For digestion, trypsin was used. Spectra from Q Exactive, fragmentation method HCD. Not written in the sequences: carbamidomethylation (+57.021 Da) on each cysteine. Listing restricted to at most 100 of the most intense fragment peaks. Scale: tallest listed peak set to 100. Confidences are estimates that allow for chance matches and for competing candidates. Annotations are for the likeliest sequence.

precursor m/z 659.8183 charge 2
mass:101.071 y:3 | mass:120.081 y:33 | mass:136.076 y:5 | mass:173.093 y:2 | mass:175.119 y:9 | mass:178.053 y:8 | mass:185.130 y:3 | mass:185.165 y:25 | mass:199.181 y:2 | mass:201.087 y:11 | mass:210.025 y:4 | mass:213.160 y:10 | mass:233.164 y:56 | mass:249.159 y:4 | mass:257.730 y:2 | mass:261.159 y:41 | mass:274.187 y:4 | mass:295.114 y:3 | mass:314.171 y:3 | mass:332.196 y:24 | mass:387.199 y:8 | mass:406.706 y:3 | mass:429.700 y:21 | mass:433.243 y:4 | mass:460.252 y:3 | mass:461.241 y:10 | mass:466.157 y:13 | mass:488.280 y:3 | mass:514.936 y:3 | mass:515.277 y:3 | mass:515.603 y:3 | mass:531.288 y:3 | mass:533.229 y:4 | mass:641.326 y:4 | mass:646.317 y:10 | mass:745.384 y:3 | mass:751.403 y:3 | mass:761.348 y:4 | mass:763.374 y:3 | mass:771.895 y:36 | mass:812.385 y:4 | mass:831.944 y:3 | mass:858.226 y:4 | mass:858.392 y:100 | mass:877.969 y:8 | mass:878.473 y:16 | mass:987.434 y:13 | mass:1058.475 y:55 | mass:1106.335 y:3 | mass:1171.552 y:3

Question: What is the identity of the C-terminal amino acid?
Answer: R, arginine.

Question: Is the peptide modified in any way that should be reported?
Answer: Yes, it carries formylation on S7.

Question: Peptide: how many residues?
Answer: It has 12 residues.

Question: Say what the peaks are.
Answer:
- 120.081: F immonium
- 173.093: internal AE-CO
- 175.119: y1
- 185.130: internal LA
- 201.087: internal AE
- 233.164: a2
- 261.159: b2
- 274.187: y2
- 314.171: internal LAE
- 332.196: b3
- 429.700: y8++
- 433.243: a4
- 460.252: y4
- 461.241: b4
- 531.288: y5
- 646.317: y6
- 761.348: y7
- 858.392: y8
- 987.434: y9
- 1058.475: y10
- 1171.552: y11

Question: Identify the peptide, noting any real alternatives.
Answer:
1. FLAEPDS(+27.99)AGEVR | 90%

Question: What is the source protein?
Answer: Kelch-like protein 40 (Klhl40, Q9D783), residues 62 to 73.